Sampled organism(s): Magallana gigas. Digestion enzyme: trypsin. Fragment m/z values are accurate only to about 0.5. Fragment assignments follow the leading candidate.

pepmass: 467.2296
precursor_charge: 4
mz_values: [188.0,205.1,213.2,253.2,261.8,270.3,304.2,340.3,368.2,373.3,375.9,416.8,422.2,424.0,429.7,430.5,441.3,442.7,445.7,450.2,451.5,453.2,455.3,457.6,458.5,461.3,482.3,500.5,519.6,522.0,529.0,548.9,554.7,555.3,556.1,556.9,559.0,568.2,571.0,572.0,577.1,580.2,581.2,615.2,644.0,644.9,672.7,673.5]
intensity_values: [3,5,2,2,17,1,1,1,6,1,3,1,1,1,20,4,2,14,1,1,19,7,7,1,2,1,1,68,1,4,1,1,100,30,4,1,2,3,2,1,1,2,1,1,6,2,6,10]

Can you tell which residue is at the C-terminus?
Histidine (H)

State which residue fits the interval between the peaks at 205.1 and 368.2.
Between the peaks lies a gap of 163.1, matching tyrosine (Y), for which the residue mass is 163.1.

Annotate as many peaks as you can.
b_2	205.1
y_2	253.2
y_4++	261.8
b_3	368.2
y_6++	375.9
y_11+++	429.7
y_13+++	500.5
y_14+++	554.7
b_10++	559.0
y_11++	644.0

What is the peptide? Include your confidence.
{"GM[Oxidation]YPDPARPDIDLRPH": "confident"}

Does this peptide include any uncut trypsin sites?
Missed sites: 0.